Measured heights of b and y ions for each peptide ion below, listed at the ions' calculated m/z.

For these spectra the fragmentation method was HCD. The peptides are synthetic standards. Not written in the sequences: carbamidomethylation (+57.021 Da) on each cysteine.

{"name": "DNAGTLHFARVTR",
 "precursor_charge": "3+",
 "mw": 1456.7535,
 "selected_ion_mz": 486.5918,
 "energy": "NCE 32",
 "MZ": [175.119, 230.077, 276.167, 301.114, 301.690, 358.136, 375.224, 443.754, 500.296, 550.820, 579.331, 614.849, 671.871, 749.442, 886.501],
 "rel": [0.14, 0.36, 0.01, 0.04, 0.02, 0.01, 0.10, 0.32, 0.35, 0.33, 1.00, 0.73, 0.02, 0.01, 0.01],
 "ion": ["y1", "b2", "y2", "b3", "y5²⁺", "b4", "y6²⁺", "y7²⁺", "y8²⁺", "y9²⁺", "y10²⁺", "y11²⁺", "y12²⁺", "y6", "y7"]}

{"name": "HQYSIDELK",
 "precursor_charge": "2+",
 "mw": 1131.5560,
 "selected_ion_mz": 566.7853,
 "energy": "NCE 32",
 "MZ": [147.113, 260.197, 266.125, 389.239, 429.188, 504.266, 516.220, 617.350, 629.304, 704.383, 744.331, 867.446, 873.374, 986.458, 995.504],
 "rel": [0.92, 0.54, 1.00, 0.27, 0.22, 0.23, 0.13, 0.09, 0.19, 0.31, 0.70, 0.91, 0.84, 0.22, 0.37],
 "ion": ["y1", "y2", "b2", "y3", "b3", "y4", "b4", "y5", "b5", "y6", "b6", "y7", "b7", "b8", "y8"]}

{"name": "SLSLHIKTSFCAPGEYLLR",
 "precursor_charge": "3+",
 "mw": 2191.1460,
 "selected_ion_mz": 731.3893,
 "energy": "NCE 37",
 "MZ": [175.119, 201.123, 401.287, 424.237, 538.298, 564.350, 651.382, 750.414, 847.467, 918.504, 1225.603, 1413.683],
 "rel": [0.77, 0.42, 0.11, 0.17, 0.14, 0.17, 0.20, 0.42, 1.00, 0.30, 0.11, 0.10],
 "ion": ["y1", "b2", "y3", "y7²⁺", "b5", "y4", "b6", "y6", "y7", "y8", "y10", "y12"]}

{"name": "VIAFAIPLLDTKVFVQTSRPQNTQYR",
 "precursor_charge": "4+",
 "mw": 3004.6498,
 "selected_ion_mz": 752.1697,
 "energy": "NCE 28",
 "MZ": [175.119, 213.160, 284.197, 431.265, 502.302, 615.386, 651.682, 681.331, 689.845, 690.024, 727.719, 739.379, 765.413, 797.764, 812.913, 835.459, 859.138, 862.447, 906.443, 908.161, 926.495, 931.840, 969.534, 977.019, 1034.532, 1091.074, 1196.143, 1252.685],
 "rel": [0.02, 0.30, 0.14, 0.02, 0.05, 0.02, 0.01, 0.01, 0.02, 0.01, 0.05, 0.03, 0.04, 1.00, 0.06, 0.18, 0.06, 0.09, 0.02, 0.08, 0.04, 0.13, 0.01, 0.08, 0.12, 0.09, 0.73, 0.02],
 "ion": ["y1", "b2", "b3", "b4", "b5", "b6", "y16³⁺", "y5", "y11²⁺", "y17³⁺", "y18³⁺", "y12²⁺", "y19³⁺", "y20³⁺", "y13²⁺", "y21³⁺", "y22³⁺", "y14²⁺", "y7", "y23³⁺", "y15²⁺", "y24³⁺", "y25³⁺", "y16²⁺", "y17²⁺", "y18²⁺", "y20²⁺", "y21²⁺"]}

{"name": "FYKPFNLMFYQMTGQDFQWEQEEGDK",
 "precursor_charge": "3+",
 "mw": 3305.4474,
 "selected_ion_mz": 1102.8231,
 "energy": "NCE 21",
 "MZ": [147.113, 262.140, 311.139, 319.161, 439.234, 448.204, 577.246, 594.799, 648.281, 705.305, 740.360, 769.823, 797.398, 798.334, 805.880, 834.348, 848.858, 856.404, 884.915, 910.482, 914.378, 948.944, 978.407, 1006.458, 1020.427, 1041.523, 1059.939, 1079.992, 1144.021, 1148.485, 1188.591, 1237.061, 1295.554, 1301.582, 1351.654, 1410.581, 1434.618, 1479.713, 1494.654, 1538.639, 1595.661, 1610.753, 1696.708, 1711.801],
 "rel": [0.12, 0.06, 0.15, 0.44, 0.11, 0.28, 0.32, 0.07, 0.08, 0.47, 0.21, 0.17, 0.11, 0.23, 0.12, 0.67, 0.23, 0.25, 0.06, 0.12, 0.28, 0.16, 0.21, 0.24, 1.00, 0.43, 0.17, 0.15, 0.20, 0.50, 0.32, 0.20, 0.38, 0.20, 0.22, 0.51, 0.15, 0.16, 0.09, 0.11, 0.47, 0.12, 0.27, 0.07],
 "ion": ["y1", "y2", "b2", "y3", "b3", "y4", "y5", "b9²⁺", "y10²⁺", "y6", "b11²⁺", "y12²⁺", "b6", "y13²⁺", "b12²⁺", "y7", "y14²⁺", "b13²⁺", "b14²⁺", "b7", "y15²⁺", "b15²⁺", "y16²⁺", "b16²⁺", "y8", "b8", "y17²⁺", "b17²⁺", "b18²⁺", "y9", "b9", "b19²⁺", "y10", "b20²⁺", "b10", "y11", "y23²⁺", "b11", "b23²⁺", "y12", "y13", "b12", "y14", "b13"]}

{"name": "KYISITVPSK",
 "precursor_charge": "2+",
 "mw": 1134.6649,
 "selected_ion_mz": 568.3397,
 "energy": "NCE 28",
 "MZ": [147.113, 234.145, 292.166, 331.198, 405.250, 422.761, 430.266, 492.282, 495.287, 531.314, 605.366, 644.398, 706.413, 731.430, 805.482, 844.514, 902.535, 989.567, 1007.577],
 "rel": [0.10, 0.10, 0.17, 1.00, 0.16, 0.01, 0.08, 0.04, 0.01, 0.14, 0.08, 0.08, 0.05, 0.40, 0.22, 0.47, 0.01, 0.03, 0.42],
 "ion": ["y1", "y2", "b2", "y3", "b3", "y8²⁺", "y4", "b4", "b9²⁺", "y5", "b5", "y6", "b6", "y7", "b7", "y8", "b8", "b9", "y9"]}

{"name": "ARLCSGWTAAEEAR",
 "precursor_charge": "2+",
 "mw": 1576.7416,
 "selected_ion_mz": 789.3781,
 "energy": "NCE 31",
 "MZ": [175.119, 228.146, 246.156, 341.230, 375.199, 646.315, 666.804, 747.363, 831.393, 932.441, 933.442, 990.464, 1003.478, 1074.515, 1077.496, 1203.557, 1237.527, 1332.600, 1350.611],
 "rel": [0.55, 0.08, 1.00, 0.05, 0.31, 0.09, 0.06, 0.31, 0.06, 0.08, 0.08, 0.22, 0.09, 0.21, 0.25, 0.37, 0.20, 0.74, 0.21],
 "ion": ["y1", "b2", "y2", "b3", "y3", "y6", "b12²⁺", "y7", "b7", "b8", "y8", "y9", "b9", "b10", "y10", "b11", "y11", "b12", "y12"]}

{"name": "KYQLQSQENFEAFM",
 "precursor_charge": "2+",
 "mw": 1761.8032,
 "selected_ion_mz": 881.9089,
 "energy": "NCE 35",
 "MZ": [150.058, 292.166, 297.127, 420.224, 533.308, 633.809, 661.367, 748.399, 876.457],
 "rel": [0.77, 0.25, 1.00, 0.45, 0.39, 0.18, 0.39, 0.17, 0.17],
 "ion": ["y1", "b2", "y2", "b3", "b4", "b10²⁺", "b5", "b6", "b7"]}

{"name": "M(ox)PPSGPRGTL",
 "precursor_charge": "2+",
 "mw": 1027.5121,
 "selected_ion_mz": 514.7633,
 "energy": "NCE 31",
 "MZ": [132.102, 233.150, 245.095, 342.148, 392.719, 441.246, 449.216, 543.325, 600.346, 687.378, 784.431, 881.484],
 "rel": [0.03, 0.01, 0.05, 0.02, 0.30, 0.31, 0.03, 0.04, 0.16, 0.31, 1.00, 0.22],
 "ion": ["y1", "y2", "b2", "b3", "y8²⁺", "y9²⁺", "b9²⁺", "y5", "y6", "y7", "y8", "y9"]}

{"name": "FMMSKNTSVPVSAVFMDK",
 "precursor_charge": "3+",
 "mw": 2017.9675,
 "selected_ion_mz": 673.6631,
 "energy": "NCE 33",
 "MZ": [147.113, 262.140, 279.116, 393.180, 410.157, 497.257, 540.249, 639.317, 710.354, 739.327, 797.386, 840.374, 896.455, 927.406, 993.507, 1026.475],
 "rel": [0.18, 0.23, 0.29, 0.21, 0.03, 0.33, 0.47, 0.14, 0.16, 0.04, 1.00, 0.03, 0.26, 0.14, 0.82, 0.11],
 "ion": ["y1", "y2", "b2", "y3", "b3", "y9²⁺", "y4", "y5", "y6", "b6", "y7", "b7", "y8", "b8", "y9", "b9"]}

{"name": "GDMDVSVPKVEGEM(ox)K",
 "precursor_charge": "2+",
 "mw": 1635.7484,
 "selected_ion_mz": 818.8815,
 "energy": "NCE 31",
 "MZ": [147.113, 173.056, 294.148, 304.096, 419.123, 467.239, 480.212, 518.192, 560.289, 605.224, 609.255, 609.824, 667.337, 704.292, 708.323, 732.857, 745.829, 933.471, 1032.539, 1119.571, 1157.551, 1218.640],
 "rel": [0.25, 0.02, 0.11, 0.05, 0.36, 0.04, 0.09, 0.19, 0.03, 0.10, 0.06, 0.11, 0.06, 0.05, 0.10, 0.11, 0.18, 1.00, 0.10, 0.33, 0.03, 0.04],
 "ion": ["y1", "b2", "y2", "b3", "b4", "y8²⁺", "y4", "b5", "y10²⁺", "b6", "y5", "y11²⁺", "y12²⁺", "b7", "y6", "y13²⁺", "b14²⁺", "y8", "y9", "y10", "b11", "y11"]}

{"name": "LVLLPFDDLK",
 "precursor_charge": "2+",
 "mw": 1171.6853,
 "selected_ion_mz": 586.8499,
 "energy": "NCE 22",
 "MZ": [147.113, 213.160, 260.197, 326.244, 367.690, 424.232, 439.328, 480.774, 530.308, 734.372, 847.456, 960.540, 1059.609],
 "rel": [0.01, 0.54, 0.02, 0.54, 0.10, 0.02, 0.27, 0.06, 0.03, 1.00, 0.25, 0.74, 0.03],
 "ion": ["y1", "b2", "y2", "b3", "y6²⁺", "y7²⁺", "b4", "y8²⁺", "y9²⁺", "y6", "y7", "y8", "y9"]}